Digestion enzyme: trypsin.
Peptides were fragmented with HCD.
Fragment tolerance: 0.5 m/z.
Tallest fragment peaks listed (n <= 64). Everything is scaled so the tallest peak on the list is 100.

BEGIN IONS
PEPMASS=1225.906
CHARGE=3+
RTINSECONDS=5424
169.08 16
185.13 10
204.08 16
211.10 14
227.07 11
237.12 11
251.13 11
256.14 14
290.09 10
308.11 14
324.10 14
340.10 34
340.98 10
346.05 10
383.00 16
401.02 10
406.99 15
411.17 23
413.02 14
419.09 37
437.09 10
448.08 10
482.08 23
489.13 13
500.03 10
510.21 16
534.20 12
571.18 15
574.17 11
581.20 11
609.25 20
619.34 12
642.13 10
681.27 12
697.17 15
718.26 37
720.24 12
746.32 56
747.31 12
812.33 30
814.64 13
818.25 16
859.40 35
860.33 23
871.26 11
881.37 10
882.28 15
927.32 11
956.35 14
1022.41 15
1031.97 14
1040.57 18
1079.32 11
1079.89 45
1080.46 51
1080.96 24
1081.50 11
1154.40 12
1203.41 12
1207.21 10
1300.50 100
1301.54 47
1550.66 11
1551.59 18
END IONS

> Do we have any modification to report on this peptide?
Yes, report carbamidomethylation on C5.

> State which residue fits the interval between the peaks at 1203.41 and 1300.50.
The separation is 97.09, consistent with proline (P) at residue mass 97.05.

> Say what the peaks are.
204.08 [y2] | 419.09 [y4] | 534.20 [y5] | 697.17 [y6] | 812.33 [y7] | 927.32 [y8] | 1203.41 [y10] | 1300.50 [y11] | 1550.66 [y13] | 1031.97 [y17++] | 1080.46 [y18++] | 169.08 [b2] | 411.17 [b4] | 571.18 [b5] | 718.26 [b6] | 1022.41 [y9-H2O or y17-H2O++] | 1301.54 [y11 isotope]

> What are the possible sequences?
APLEC(cam)FVYTTATYPPEWVHLPYLDDYDSQGK (almost certain)

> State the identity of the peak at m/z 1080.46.
The m/z 1080.46 peak is y18++, meaning the last 18 residues (PPEWVHLPYLDDYDSQGK), charge 2+.

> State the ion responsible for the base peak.
m/z 1300.50 is assigned as y11, that is, the last 11 residues (PYLDDYDSQGK), charge 1+.

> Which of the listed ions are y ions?
y2, y4, y5, y6, y7, y8, y10, y11, y13, y17 and y18.